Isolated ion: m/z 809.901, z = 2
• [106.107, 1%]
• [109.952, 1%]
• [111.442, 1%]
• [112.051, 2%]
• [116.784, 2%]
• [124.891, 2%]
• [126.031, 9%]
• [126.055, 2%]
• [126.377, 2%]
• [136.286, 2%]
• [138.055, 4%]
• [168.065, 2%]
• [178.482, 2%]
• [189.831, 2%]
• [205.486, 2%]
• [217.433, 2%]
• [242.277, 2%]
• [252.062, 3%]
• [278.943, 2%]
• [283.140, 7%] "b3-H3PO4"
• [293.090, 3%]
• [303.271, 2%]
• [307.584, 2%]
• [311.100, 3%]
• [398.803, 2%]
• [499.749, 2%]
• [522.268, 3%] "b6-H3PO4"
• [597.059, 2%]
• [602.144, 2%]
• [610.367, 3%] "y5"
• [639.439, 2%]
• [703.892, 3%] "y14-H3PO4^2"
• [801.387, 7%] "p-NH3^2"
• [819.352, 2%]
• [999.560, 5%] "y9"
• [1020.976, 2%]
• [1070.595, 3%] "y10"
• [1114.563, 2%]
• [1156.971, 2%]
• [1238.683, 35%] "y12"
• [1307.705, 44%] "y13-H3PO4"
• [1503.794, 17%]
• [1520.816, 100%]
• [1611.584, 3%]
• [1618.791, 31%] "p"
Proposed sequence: NVS[Phospho]PAASSSKPQPLR [90%]
Monoisotopic mass: 1617.7876 Da
Explained intensity: 42%
Bond coverage: 4 of 14
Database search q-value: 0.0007
Observed mass: 1617.787 Da
Order taken from the database: N1-S3, P4-A5, S7-K10, P11-R15

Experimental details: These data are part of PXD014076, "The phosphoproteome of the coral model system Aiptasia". In terms of species, the sample is from Exaiptasia diaphana. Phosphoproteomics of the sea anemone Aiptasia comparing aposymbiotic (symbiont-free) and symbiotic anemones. Sample details: material: whole anemones; extract: TiO2 phosphopeptide enrichment after high pH fractionation. Cleaved with trypsin. Note that fragments of known charge are reported as if singly charged.